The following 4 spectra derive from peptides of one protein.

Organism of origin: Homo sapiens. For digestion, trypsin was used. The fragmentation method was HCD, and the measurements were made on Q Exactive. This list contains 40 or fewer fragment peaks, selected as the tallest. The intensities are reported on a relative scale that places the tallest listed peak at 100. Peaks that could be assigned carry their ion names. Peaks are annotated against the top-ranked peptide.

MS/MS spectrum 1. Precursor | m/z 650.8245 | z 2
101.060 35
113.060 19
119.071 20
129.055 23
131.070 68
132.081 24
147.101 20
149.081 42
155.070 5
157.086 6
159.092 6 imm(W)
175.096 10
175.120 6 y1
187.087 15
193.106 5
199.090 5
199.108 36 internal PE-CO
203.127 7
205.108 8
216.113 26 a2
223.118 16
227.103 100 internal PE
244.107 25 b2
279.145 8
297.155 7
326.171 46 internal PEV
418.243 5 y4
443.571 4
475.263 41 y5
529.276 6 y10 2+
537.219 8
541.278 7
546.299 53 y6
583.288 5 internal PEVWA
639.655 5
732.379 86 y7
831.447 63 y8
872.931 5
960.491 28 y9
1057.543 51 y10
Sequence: GWPEVWAGSVGR
Probability correct: 99%
Next best: none

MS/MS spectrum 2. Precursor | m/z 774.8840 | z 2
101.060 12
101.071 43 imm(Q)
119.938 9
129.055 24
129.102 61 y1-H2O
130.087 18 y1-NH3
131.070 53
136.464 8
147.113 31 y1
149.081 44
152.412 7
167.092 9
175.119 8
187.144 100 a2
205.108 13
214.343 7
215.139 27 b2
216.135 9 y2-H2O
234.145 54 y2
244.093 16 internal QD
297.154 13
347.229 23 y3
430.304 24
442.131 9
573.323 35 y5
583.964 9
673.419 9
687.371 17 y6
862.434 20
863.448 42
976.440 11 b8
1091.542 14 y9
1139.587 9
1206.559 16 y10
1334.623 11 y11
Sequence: TLQDM[+15.9949]EKNPELSK
Probability correct: 99%
Next best: none

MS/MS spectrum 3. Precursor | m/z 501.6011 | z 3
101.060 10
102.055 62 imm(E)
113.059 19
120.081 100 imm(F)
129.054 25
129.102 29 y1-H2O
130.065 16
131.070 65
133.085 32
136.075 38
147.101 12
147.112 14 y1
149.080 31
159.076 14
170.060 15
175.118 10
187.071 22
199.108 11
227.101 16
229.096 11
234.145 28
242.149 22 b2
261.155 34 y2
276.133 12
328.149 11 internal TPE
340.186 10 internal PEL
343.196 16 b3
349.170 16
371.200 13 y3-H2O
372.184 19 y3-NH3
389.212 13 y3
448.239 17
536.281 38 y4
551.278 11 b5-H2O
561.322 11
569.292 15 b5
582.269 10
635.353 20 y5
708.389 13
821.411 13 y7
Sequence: IQTPELGEVFQNK
Probability correct: 99%
Next best: none

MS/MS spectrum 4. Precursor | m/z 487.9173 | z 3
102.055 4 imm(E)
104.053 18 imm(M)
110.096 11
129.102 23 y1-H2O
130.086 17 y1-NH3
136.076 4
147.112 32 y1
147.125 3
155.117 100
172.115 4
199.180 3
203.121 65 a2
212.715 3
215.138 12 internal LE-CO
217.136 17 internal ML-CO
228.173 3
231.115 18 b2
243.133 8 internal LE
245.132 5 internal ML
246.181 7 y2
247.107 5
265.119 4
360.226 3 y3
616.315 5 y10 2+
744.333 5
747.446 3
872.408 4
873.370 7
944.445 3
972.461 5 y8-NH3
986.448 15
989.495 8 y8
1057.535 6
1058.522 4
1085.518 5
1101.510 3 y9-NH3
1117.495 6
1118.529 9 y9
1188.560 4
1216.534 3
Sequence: VMLESEREQNVK
Probability correct: 99%
Next best: none

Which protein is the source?
Transport and Golgi organization protein 1 homolog (MIA3, Q5JRA6).